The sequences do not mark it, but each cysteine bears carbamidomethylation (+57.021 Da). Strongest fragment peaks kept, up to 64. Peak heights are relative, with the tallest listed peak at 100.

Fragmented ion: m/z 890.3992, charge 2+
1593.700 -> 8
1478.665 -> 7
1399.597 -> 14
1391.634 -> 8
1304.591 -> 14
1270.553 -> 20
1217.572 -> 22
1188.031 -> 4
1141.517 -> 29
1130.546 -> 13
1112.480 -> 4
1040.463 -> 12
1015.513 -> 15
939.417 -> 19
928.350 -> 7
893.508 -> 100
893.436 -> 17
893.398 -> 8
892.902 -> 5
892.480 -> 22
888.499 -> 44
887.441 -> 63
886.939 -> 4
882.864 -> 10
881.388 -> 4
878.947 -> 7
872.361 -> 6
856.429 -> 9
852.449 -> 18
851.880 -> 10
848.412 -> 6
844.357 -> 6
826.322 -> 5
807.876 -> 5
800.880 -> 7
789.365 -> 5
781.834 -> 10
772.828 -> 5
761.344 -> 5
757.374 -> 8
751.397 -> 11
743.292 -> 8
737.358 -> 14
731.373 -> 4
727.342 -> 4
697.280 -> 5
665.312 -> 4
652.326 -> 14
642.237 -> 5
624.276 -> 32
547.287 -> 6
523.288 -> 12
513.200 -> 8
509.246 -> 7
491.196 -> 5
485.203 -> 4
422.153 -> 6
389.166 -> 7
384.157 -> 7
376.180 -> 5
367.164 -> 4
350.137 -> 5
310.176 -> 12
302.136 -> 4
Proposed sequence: SVDSSSSDYTVENVYK 99%
Molecular formula: C75H114N18O32
Monoisotopic mass: 1778.7847 Da
Share of listed intensity explained: 23%
Bond coverage: 12 of 15
Neutral mass: 1778.784 Da
Residues whose order the peaks leave open: S1-V2, N13-V14, Y15-K16
Explained peaks:
1217.572 → y10
852.449 → y7
1015.513 → y8
1304.591 → y11
652.326 → y5
1130.546 → y9
523.288 → y4
310.176 → y2
751.397 → y6
1391.634 → y12
1593.700 → y14
389.166 → b4
1478.665 → y13
928.350 → b9
302.136 → b3
881.388 → precursor-H2O++

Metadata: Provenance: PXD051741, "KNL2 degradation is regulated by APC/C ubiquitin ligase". Organism of origin: Arabidopsis thaliana. Experimental condition: extract: IgG bead affinity purification, in-gel tryptic digest. The proteins had been digested by trypsin. The mass spectrometer used for acquisition was maXis.